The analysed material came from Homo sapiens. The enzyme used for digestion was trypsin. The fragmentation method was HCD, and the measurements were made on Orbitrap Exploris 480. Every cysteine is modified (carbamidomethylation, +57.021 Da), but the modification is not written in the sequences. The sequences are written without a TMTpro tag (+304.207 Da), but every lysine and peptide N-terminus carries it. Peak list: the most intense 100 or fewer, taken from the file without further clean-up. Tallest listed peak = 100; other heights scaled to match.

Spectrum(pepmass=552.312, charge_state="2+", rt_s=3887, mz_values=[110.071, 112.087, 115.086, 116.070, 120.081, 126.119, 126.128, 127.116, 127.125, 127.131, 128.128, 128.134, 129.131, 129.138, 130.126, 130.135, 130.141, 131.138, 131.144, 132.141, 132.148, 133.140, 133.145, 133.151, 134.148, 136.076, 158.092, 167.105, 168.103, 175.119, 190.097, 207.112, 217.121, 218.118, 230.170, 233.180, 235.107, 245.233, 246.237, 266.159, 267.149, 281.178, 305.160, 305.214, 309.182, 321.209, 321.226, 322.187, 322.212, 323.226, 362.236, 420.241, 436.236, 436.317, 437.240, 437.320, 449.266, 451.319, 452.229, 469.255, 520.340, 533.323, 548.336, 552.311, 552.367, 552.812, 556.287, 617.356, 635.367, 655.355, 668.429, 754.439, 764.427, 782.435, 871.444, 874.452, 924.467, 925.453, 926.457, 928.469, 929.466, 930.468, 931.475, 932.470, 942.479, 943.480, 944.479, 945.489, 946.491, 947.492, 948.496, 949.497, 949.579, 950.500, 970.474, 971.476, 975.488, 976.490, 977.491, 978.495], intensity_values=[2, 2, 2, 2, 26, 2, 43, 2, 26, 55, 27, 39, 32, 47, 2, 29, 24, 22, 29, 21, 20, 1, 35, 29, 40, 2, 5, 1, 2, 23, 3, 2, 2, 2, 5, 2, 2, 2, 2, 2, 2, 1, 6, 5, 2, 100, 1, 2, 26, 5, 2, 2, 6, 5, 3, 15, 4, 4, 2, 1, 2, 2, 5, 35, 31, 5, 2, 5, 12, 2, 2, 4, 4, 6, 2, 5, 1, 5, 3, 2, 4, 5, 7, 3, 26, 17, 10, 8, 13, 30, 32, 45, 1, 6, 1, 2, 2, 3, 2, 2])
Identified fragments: y1 +R at 175.119; y2 +F at 322.187; y3 +F at 469.255; y4 +S at 556.287; y5 +V at 655.355; b1 +G at 362.236; b2 +S at 449.266; b3 +V at 548.336; b4 +S at 635.367; b5 +F at 782.435; y1-NH3 at 158.092; y2-NH3 at 305.160; y3-NH3 at 452.229; b4-H2O at 617.356; b5-H2O at 764.427; a3 at 520.340; a5 at 754.439; p++ at 552.311; imm R-NH3 at 112.087; imm F at 120.081; tag ion at 305.214; reporter ion at 126.119; reporter ion at 126.128; reporter ion at 127.125; reporter ion at 127.131; reporter ion at 128.128; reporter ion at 128.134; reporter ion at 129.131; reporter ion at 129.138; reporter ion at 130.135; reporter ion at 130.141; reporter ion at 131.138; reporter ion at 131.144; reporter ion at 132.141; reporter ion at 132.148; reporter ion at 133.140; reporter ion at 133.145; reporter ion at 133.151; reporter ion at 134.148; p++ 13C at 552.812
Best hit: GSVSFFR - very high, 99%
Mods: only the fixed ones; Calculated monoisotopic mass: 1102.6096 Da; Share of listed intensity explained: 59%; Backbone bonds with an ion: 6 of 6; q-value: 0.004; Source protein: Microfibril-associated glycoprotein 4 (MFAP4, P55083); Location: 88-94; Measured neutral mass: 1102.609 Da; Order not fixed by the main ion series: none